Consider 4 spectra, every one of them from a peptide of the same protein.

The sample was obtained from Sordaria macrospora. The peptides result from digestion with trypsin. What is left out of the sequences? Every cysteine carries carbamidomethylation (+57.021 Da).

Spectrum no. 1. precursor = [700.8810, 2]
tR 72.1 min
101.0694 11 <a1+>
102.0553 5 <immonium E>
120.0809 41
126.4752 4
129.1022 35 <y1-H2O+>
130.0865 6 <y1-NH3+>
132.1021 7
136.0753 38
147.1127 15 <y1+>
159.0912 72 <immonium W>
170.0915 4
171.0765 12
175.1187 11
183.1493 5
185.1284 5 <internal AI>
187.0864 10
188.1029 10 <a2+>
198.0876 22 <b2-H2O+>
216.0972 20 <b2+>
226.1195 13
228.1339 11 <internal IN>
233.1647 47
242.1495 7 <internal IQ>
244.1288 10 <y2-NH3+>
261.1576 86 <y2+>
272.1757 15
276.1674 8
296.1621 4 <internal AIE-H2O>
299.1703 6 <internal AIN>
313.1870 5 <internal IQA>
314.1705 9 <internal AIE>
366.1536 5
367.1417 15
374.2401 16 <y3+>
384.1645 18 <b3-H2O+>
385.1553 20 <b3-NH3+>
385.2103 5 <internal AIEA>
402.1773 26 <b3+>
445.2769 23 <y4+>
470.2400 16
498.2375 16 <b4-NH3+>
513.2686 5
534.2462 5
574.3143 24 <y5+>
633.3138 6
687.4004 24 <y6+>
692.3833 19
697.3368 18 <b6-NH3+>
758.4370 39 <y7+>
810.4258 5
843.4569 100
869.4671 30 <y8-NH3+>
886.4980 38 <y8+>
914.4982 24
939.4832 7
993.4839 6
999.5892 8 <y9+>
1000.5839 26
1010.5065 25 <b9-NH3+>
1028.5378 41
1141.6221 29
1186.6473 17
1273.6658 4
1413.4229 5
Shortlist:
- QSWIQAIEAINK: near certain, 99%
Likely also present: FLLNAPIVEETR, 2+, precursor 701.39. Ions: 175.1187 is y1+, 276.1674 is y2+, 843.4569 is y7+, 914.4982 is y8+, 1028.5378 is y9+, 1141.6221 is y10+

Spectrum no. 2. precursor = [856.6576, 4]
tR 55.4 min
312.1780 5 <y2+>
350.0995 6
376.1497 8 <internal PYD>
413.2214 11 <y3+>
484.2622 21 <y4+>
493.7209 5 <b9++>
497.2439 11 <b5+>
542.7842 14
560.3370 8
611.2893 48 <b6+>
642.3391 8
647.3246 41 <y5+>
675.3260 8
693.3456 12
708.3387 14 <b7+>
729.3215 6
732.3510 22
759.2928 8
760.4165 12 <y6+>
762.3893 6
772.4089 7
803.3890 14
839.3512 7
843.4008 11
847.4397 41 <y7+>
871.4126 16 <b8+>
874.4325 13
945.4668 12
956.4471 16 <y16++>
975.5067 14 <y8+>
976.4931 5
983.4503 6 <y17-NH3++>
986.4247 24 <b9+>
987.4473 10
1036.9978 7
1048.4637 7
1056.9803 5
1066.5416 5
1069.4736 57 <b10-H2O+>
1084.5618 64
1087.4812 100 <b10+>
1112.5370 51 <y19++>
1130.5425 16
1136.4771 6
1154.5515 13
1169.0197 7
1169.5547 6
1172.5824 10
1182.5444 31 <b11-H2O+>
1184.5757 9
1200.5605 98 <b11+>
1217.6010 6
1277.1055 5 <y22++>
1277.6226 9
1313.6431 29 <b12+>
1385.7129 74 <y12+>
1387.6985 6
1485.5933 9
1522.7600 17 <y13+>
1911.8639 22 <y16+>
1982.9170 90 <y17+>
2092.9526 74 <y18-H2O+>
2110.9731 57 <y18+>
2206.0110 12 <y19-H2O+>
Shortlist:
- ARPGDNPYDTLIQACNDHPAEIQSLYATHR: near certain, 99%
Likely also present: DLLSNVGSGGAAAAPSAGGAAAAGGAAAEEK, 3+, precursor 857.09. Ions: 675.3260 is y7+, 732.3510 is y8+, 803.3890 is y9+, 945.4668 is y11+, 1130.5425 is y14+

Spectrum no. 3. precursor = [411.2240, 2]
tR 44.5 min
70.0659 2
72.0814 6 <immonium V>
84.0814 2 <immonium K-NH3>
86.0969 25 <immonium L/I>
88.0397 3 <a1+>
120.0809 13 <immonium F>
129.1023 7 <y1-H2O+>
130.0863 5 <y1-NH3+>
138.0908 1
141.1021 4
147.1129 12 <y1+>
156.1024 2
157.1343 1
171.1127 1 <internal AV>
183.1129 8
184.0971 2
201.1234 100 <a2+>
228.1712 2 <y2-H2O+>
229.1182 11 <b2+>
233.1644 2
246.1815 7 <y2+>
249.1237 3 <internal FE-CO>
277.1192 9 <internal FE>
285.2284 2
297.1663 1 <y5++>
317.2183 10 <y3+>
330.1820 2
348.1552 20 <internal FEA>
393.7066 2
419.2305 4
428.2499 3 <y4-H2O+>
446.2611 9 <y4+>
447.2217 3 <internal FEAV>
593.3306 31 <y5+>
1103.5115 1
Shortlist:
- DLFEAVK: near certain, 99%

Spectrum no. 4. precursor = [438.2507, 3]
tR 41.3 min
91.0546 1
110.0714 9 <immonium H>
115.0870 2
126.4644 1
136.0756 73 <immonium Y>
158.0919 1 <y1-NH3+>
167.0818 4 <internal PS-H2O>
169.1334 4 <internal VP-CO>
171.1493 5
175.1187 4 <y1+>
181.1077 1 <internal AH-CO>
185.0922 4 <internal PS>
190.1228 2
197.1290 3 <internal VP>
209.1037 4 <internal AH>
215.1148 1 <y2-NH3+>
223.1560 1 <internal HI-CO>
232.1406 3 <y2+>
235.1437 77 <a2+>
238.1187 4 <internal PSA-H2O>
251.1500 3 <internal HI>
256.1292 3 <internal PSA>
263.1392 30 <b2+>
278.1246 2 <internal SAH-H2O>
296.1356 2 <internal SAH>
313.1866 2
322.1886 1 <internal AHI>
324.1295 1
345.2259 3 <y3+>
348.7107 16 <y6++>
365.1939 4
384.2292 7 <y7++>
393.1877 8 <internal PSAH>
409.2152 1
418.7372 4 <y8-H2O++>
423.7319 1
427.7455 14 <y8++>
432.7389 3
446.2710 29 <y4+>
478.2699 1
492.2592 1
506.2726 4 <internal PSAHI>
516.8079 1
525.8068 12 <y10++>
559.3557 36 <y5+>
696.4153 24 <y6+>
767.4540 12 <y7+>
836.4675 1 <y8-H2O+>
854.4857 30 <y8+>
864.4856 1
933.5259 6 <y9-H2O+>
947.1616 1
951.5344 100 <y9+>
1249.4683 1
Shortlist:
- YVVPSAHITLGR: near certain, 99%

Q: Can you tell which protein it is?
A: Ureidoglycolate hydrolase (SMACR_06276, A0A8S8ZZ13).

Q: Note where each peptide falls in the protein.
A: ARPGDNPYDTLIQACNDHPAEIQSLYATHR (22-51), DLFEAVK (206-212), YVVPSAHITLGR (222-233), QSWIQAIEAINK (247-258).

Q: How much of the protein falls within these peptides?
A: 61 of its 305 residues (20%).